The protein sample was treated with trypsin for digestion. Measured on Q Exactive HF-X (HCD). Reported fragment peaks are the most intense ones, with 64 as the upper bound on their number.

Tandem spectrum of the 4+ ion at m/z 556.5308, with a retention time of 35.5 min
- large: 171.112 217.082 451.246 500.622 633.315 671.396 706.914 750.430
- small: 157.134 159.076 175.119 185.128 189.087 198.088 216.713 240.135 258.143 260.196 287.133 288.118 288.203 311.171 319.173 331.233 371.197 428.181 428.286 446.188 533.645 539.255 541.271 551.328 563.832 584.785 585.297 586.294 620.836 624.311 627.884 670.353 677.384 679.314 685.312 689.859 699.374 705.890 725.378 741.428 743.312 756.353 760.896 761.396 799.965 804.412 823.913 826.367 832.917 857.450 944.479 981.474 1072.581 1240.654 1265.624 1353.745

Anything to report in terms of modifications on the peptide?
No modifications to list.

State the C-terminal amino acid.
Lysine, i.e. K.

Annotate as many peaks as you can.
371.197 is y3; 586.294 is y5; 699.374 is y6; 857.450 is y8; 944.479 is y9; 541.271 is y10²⁺; 584.785 is y11²⁺; 1265.624 is y12; 633.315 is y12²⁺; 689.859 is y13²⁺; 725.378 is y14²⁺; 760.896 is y15²⁺; 804.412 is y16²⁺; 832.917 is y17²⁺; 159.076 is b2; 446.188 is b5; 624.311 is y12-H2O²⁺; 823.913 is y17-H2O²⁺; 428.181 is b5-H2O; 685.312 is b8-H2O; 756.353 is b9-H2O; 240.135 is int. LGS-H2O; 258.143 is int. LGS; 287.133 is int. GSAA; 288.118 is int. ASE; 761.396 is y15²⁺ isotope

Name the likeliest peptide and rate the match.
SASEALGSAALPSHSSAISQHSK - almost certain

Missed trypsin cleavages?
No site was missed.